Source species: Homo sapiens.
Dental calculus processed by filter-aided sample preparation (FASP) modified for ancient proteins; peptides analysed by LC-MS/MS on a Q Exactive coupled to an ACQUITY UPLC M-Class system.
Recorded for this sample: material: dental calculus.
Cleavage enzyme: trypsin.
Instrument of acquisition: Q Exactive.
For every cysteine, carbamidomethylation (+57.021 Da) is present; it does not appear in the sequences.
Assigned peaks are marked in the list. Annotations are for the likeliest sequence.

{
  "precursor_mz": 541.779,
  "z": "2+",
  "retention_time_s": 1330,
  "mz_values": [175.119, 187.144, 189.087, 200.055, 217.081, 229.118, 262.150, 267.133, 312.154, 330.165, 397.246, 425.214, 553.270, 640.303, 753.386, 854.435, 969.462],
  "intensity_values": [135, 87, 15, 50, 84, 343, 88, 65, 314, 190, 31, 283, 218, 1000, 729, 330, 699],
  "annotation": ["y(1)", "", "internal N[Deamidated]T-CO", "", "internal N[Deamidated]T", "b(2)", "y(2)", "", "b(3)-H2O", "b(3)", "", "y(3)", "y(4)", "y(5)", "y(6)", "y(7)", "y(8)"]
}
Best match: LN[Deamidated]TLSQYSR - confident
Elemental formula: C46H75N13O17
Calculated mass: 1081.5404 Da
Explained intensity: 95%
From protein: Ameloblastin (AMBN, Q9NP70)
Organism: Homo sapiens
Precursor neutral mass: 1081.543 Da
Stretches of unproven order: none